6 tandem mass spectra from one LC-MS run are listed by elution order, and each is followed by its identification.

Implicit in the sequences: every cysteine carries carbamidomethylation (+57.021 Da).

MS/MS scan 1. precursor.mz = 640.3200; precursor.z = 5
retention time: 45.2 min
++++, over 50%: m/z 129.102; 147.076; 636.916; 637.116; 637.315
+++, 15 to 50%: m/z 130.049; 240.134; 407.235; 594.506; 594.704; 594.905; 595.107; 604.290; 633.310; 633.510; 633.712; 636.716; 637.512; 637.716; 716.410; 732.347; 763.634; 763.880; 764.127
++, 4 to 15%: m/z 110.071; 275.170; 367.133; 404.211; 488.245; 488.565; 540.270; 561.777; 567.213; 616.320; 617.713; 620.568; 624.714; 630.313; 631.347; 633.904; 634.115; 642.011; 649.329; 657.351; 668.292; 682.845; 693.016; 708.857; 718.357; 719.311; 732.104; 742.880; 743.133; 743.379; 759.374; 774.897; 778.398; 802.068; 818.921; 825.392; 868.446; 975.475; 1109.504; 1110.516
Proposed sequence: NDHAEKVAEKLEALSVKEETKEDAEEKQ
Certainty: firm
Mods: none
Mass error: -3.1 ppm
Order not shown by the fragments: N1-D2, A4-E5, K6-V7, E9-K10, L11-E12, S15-V16, E18-E22, A24-E25
Labelled peaks:
imm. H	110.071
y1-NH3	130.049
y1	147.076
y2	275.170
b3	367.133
y3	404.211
y12(3+)	488.565
b10(2+)	561.777
b5	567.213
y26(5+)	594.506
y26(5+)+i	594.704
y26(5+)+2i	594.905
y26(5+)+3i	595.107
y5	604.290
precursor-H2O(5+)	636.716
precursor-NH3(5+)	636.916
precursor-NH3(5+)+i	637.116
precursor-NH3(5+)+2i	637.315
precursor-NH3(5+)+3i	637.512
y11(2+)	668.292
b12(2+)	682.845
b13(2+)	718.357
y6	719.311
y12(2+)	732.347
b14(2+)	774.897
y20(3+)	778.398
y21(3+)	802.068
y14(2+)	825.392

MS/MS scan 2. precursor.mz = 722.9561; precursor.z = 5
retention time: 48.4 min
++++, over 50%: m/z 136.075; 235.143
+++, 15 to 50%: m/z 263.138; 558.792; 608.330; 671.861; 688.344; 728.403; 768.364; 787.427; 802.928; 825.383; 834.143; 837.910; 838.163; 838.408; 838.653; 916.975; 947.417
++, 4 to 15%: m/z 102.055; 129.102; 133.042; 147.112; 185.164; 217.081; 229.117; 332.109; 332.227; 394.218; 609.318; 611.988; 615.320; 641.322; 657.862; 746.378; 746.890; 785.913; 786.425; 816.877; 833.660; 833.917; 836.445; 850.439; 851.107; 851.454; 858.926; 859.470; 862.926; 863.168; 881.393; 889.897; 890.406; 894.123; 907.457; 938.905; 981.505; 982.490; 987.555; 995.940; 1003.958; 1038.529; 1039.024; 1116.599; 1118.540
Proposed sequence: YVSEDLKDKKGDILLDENCCVESLPDKDGKK
Certainty: good
Mods: only the fixed ones
Mass error: -2.8 ppm
Order not shown by the fragments: Y1-V2, S3-I13, S23-L24, P25-D28, G29-K30
Labelled peaks:
imm. E	102.055
y1-H2O	129.102
imm. C(cam)	133.042
imm. Y	136.075
y1	147.112
int SE	217.081
int DL	229.117
a2	235.143
b2	263.138
int SED	332.109
y3	332.227
y7(2+)	394.218
y10(2+)	558.792
y11(2+)	608.330
int PDKDGK	641.322
y12(2+)	688.344
b13(2+)	746.378
y13(2+)	768.364
y7	787.427
b14(2+)	802.928
y14-NH3(2+)	816.877
y14(2+)	825.383
b15(2+)	859.470
y15-NH3(2+)	881.393
y15(2+)	889.897
y15(2+)+i	890.406
b16(2+)	916.975
y16-NH3(2+)	938.905
y16(2+)	947.417
b17(2+)	981.505
y9	987.555
y17(2+)	1003.958
b18(2+)	1038.529
b18(2+)+i	1039.024
y10	1116.599
b19(2+)	1118.540

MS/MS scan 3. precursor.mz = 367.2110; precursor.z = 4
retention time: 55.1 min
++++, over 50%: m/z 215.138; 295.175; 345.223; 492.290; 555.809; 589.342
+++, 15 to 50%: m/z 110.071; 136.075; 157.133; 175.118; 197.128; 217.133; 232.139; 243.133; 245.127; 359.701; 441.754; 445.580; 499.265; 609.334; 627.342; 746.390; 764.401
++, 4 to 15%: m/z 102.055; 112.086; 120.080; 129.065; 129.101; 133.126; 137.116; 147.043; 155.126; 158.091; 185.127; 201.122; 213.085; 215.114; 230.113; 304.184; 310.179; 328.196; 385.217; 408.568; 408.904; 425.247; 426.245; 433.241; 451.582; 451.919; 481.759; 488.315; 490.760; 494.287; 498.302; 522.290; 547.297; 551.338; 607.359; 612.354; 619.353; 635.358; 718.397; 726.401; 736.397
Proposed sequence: IEILDRHPFLGR
Certainty: firm
Mods: none
Mass error: -3.6 ppm
Order not shown by the fragments: none
Labelled peaks:
imm. E	102.055
imm. H	110.071
imm. R-NH3	112.086
imm. F	120.080
y1-NH3	158.091
y1	175.118
y2-NH3	215.114
a2	215.138
int PF-CO	217.133
y2	232.139
b2	243.133
int PF	245.127
y5(2+)	295.175
y3-NH3	328.196
y3	345.223
int LDR	385.217
y10(3+)	408.568
y10(3+)+i	408.904
y7-NH3(2+)	433.241
y7(2+)	441.754
y11(3+)	451.582
y11(3+)+i	451.919
y4	492.290
int ILDR	498.302
y8(2+)	499.265
y9-NH3(2+)	547.297
y9(2+)	555.809
y5	589.342
b10-NH3(2+)	609.334
y10(2+)	612.354
y6	726.401

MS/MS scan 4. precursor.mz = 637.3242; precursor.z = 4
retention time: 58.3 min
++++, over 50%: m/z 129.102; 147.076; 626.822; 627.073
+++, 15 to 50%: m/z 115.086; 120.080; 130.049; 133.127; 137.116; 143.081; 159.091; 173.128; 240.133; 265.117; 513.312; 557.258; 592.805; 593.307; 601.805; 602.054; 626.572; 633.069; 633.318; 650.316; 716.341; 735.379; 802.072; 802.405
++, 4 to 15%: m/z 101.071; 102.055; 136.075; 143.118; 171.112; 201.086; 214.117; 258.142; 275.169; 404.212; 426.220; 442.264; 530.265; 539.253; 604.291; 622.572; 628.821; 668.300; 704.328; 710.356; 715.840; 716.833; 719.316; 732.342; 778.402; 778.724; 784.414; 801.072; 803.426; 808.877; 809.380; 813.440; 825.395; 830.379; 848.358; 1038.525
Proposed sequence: (+43.01)-VAEKLEALSVKEETKEDAEEKQ
Certainty: firm
Mods: carbamylation on the N-terminus
Mass error: -3.2 ppm
Order not shown by the fragments: L5-A7, S9-V10, T14-K15, A18-E19
Labelled peaks:
imm. Q	101.071
imm. E	102.055
a1	115.086
y1-NH3	130.049
b1	143.081
y1	147.076
b2	214.117
y2-NH3	258.142
y2	275.169
y3	404.212
int AEKL	442.264
y9(2+)	539.253
y21(4+)	601.805
y21(4+)+i	602.054
y5	604.291
precursor-NH3(4+)	633.069
precursor-NH3(4+)+i	633.318
y11(2+)	668.300
y6	719.316
y12(2+)	732.342
y19(3+)	735.379
b7	784.414
y21(3+)	802.072
y21(3+)+i	802.405
y14(2+)	825.395
y7	848.358
y18(2+)	1038.525

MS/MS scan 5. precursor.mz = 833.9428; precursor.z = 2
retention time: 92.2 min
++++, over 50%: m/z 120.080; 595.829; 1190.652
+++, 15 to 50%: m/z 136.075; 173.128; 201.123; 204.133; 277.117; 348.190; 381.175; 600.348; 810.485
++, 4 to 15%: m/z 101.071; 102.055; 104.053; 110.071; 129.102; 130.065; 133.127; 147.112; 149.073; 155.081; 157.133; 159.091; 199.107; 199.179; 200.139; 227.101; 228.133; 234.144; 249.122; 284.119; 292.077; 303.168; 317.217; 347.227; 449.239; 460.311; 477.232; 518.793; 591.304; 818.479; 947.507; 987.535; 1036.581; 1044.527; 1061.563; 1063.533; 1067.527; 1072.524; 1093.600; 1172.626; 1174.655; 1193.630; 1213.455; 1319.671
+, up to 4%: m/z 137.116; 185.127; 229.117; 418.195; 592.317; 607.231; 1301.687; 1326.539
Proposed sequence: SLFEPGPEPLPWLGK
Certainty: firm
Mods: none
Mass error: -3.4 ppm
Order not shown by the fragments: S1-L2, P7-E8, P9-L10, P11-W12
Labelled peaks:
imm. E	102.055
imm. F	120.080
y1-H2O	129.102
y1	147.112
int PG	155.081
imm. W	159.091
a2	173.128
int EP-CO	199.107
b2	201.123
y2	204.133
int EP	227.101
int FE-CO	249.122
int FE	277.117
y3	317.217
b3	348.190
int EPGP	381.175
a4	449.239
b4	477.232
y9(2+)	518.793
y11(2+)	595.829
y5	600.348
y7	810.485
y9	1036.581
b10	1067.527
y10	1093.600
y11	1190.652
y12-H2O	1301.687
Probable second peptide in the scan: MCYEAKEWDLLNENIMLLSK [z=3] - y2 234.144, b2 292.077, y3 347.227, y4 460.311, y7 818.479, y9 1061.563, b9 1213.455, b10 1326.539

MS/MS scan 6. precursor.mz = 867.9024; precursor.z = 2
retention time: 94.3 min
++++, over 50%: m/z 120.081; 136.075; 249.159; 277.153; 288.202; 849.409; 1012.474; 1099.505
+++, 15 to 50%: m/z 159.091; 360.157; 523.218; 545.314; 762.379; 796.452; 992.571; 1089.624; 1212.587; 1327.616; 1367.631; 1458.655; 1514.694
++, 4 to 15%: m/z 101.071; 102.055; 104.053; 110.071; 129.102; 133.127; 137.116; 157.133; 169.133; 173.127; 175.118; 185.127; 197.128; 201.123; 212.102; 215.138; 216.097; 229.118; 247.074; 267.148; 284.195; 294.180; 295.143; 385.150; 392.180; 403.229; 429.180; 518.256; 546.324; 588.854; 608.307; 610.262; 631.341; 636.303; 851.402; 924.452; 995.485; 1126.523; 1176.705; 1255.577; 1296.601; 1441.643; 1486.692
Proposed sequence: YLMDLSYSMLDDLR
Certainty: firm
Mods: none
Mass error: -5.9 ppm
Order not shown by the fragments: Y1-L2
Labelled peaks:
imm. M	104.053
imm. Y	136.075
int LS-CO	173.127
y1	175.118
int LS	201.123
int DL	229.118
int MD	247.074
a2	249.159
b2	277.153
y2	288.202
int LMD	360.157
y3	403.229
y4	518.256
b4	523.218
a5	608.307
y5	631.341
b5	636.303
y6	762.379
y7	849.409
y8	1012.474
y9	1099.505
y10	1212.587
y11	1327.616
y12	1458.655

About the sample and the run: The sample was prepared from Homo sapiens. Experimental condition: extract: whole proteome; method: triplex SILAC (light/medium/heavy), basic reversed-phase fractionation, Q Exactive; silac mix: light lenalidomide 1 uM, medium lenalidomide 10 uM, heavy DMSO; fraction: 19. For these spectra the fragmentation method was HCD.